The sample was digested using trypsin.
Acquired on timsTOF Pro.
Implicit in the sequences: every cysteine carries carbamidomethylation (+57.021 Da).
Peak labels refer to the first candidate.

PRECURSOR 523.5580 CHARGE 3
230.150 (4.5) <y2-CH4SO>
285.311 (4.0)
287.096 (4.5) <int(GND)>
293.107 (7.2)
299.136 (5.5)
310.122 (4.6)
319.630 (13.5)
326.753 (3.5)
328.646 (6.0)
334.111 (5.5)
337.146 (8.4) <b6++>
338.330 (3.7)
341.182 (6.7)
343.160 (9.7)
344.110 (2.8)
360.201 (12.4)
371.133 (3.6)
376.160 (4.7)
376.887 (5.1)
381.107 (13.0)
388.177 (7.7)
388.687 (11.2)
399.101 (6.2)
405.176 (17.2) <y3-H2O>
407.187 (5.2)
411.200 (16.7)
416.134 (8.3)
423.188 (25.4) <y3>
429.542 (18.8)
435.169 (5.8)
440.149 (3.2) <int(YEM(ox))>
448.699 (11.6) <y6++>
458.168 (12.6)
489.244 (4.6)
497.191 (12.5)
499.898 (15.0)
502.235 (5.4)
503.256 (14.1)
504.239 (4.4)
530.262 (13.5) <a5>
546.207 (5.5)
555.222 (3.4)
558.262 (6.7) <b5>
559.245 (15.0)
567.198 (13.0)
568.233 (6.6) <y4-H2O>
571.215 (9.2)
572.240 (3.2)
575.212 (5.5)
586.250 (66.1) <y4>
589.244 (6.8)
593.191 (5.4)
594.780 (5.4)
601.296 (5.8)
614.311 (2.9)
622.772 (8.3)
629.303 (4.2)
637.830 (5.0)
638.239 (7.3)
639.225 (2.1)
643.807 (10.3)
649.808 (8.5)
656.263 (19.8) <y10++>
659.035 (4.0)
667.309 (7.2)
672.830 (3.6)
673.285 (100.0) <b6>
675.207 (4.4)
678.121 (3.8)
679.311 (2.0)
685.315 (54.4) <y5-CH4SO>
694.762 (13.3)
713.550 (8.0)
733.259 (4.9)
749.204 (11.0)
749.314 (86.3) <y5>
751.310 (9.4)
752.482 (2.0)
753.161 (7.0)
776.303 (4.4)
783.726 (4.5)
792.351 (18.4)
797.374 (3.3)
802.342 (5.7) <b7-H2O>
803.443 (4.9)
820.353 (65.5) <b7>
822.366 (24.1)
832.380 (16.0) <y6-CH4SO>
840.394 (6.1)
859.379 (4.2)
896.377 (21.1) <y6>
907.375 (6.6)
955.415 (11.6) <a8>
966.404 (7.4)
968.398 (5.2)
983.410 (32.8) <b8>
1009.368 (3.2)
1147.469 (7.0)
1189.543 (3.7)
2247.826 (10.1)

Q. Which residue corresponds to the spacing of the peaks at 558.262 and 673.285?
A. For a gap of 115.023, the match is aspartate (D), with residue mass 115.027.

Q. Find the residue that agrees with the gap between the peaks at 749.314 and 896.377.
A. Taking the difference yields 147.063, in agreement with phenylalanine (F), residue mass 147.068.

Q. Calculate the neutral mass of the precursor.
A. 1567.652 Da, found by subtracting 1.00728 from the m/z and multiplying the difference by 3.

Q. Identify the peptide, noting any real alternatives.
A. TREGNDFYYEM(ox)K, 99%

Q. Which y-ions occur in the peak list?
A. y3, y4, y5, y6 and y10.

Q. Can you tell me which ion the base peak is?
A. m/z 673.285: b6, the first 6 residues (TREGND), charge 1+.

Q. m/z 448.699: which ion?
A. m/z 448.699 = y6++; the last 6 residues (FYYEMK), charge 2+.